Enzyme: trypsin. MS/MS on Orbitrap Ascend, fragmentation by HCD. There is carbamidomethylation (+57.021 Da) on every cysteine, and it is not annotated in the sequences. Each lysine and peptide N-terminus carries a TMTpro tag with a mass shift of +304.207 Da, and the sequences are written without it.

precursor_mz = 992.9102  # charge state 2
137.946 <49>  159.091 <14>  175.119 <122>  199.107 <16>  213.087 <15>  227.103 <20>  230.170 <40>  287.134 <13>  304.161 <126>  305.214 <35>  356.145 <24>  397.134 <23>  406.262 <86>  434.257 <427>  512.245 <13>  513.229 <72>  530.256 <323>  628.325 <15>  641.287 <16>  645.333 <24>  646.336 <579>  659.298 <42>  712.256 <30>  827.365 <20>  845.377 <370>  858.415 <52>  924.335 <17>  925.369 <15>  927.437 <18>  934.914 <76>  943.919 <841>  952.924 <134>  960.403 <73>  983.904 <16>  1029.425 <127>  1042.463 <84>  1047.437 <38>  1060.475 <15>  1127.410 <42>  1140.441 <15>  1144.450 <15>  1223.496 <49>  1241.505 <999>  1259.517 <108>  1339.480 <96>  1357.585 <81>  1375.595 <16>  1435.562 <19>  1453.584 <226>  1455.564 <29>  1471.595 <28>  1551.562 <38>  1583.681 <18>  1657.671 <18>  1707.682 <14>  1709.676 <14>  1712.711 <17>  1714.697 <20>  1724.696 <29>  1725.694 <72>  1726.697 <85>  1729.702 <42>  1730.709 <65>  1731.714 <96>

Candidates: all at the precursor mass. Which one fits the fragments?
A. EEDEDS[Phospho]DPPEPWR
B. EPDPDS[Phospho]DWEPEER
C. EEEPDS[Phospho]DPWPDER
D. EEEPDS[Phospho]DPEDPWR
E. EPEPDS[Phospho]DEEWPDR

Final answer: B, EPDPDS[Phospho]DWEPEER. The b and y ions that match come to 3 for A, 14 for B, 4 for C, 3 for D and 3 for E.

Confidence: almost certain
Interpreted peaks: y1 175.119 | y2 304.161 | y4 530.256 | y5 659.298 | y6 845.377 | y7 960.403 | y8 1127.410 | y10 1339.480 | y12 1551.562 | b1 434.257 | b3 646.336 | b5 858.415 | b7 1140.441 | b9 1455.564 | y2-NH3 287.134 | y4-H2O 512.245 | y4-NH3 513.229 | y5-H2O 641.287 | y6-H2O 827.365 | y8-H3PO4 1029.425 | y9-H3PO4 1144.450 | y10-H3PO4 1241.505 | y12-H3PO4 1453.584 | b3-H2O 628.325 | b6-H3PO4 927.437 | b7-H3PO4 1042.463 | b9-H3PO4 1357.585 | b11-H3PO4 1583.681 | b12-H3PO4 1712.711 | a1 406.262 | precursor-H3PO4^2 943.919 | precursor-H2O^2 983.904 | internal EP-CO 199.107 | internal PD 213.087 | internal EP 227.103 | internal EPE 356.145 | immonium W 159.091 | whole tag 305.214